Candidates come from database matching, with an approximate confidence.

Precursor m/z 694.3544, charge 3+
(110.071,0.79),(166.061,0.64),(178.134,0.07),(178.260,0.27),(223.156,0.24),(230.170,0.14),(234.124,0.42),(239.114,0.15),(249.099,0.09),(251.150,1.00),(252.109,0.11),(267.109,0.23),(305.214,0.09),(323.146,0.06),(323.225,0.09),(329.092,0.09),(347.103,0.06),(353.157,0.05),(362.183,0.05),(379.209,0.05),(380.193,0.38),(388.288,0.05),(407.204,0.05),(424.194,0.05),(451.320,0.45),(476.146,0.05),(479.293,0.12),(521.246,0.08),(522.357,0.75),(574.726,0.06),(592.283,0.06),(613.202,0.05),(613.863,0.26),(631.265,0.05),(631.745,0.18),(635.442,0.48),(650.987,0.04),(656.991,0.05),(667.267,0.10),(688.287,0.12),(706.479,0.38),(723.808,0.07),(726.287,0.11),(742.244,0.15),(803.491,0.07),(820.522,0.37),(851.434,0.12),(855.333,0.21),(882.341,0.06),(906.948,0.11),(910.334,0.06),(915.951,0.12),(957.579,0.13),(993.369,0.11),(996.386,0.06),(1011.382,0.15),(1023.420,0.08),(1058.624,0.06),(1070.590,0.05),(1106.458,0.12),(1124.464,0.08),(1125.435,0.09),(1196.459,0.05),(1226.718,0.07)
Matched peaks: 451.320 [y1 +K(tmtpro)]; 522.357 [y2 +A]; 635.442 [y3 +L]; 706.479 [y4 +A]; 820.522 [y5 +N]; 957.579 [y6 +H]; 479.293 [y6^2]; 1058.624 [y7 +T]; 1226.718 [y9 +PA]; 613.863 [y9^2]; 851.434 [y13^2]; 915.951 [y14^2 +E]; 251.150 [b2 +IH]; 380.193 [b3 +E]; 726.287 [b6 +GC(cam)E]; 855.333 [b7 +E]; 1023.420 [b9 +PA]; 1124.464 [b10 +T]; 631.265 [b11^2 +H]; 688.287 [b12^2 +N]; 723.808 [b13^2 +A]; 803.491 [y5-NH3]; 906.948 [y14-H2O^2]; 362.183 [b3-H2O]; 1106.458 [b10-H2O]; 223.156 [a2]; 239.114 [internal TH]; 249.099 [internal HE-H2O]; 252.109 [internal HN]; 267.109 [internal HE]; 323.146 [internal HNA]; 329.092 [internal EGC(cam)-H2O]; 347.103 [internal EGC(cam)]; 353.157 [internal THN]; 407.204 [internal PATH]; 424.194 [internal ATHN]; 476.146 [internal EGC(cam)E]; 521.246 [internal PATHN]; 592.283 [internal PATHNA]; 110.071 [imm(H)]; 305.214 [intact tag]
Proposed peptide: IHEGC(cam)EEPATHNALAK(tmtpro) 0.99
Molecular formula: C82[13C]7H142N24[15N]2O29S | Calculated mass: 2080.0332 Da | Share of listed intensity explained: 73% | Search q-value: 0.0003 | Observed mass: 2080.041 Da

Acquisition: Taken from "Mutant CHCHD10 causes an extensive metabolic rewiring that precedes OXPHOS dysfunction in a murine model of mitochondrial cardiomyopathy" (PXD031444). Sample from Mus musculus. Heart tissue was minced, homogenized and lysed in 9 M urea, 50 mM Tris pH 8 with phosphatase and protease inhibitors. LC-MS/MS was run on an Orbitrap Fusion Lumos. Sample details: material: heart. Protein cleavage by trypsin. Acquired on Orbitrap Fusion Lumos with HCD.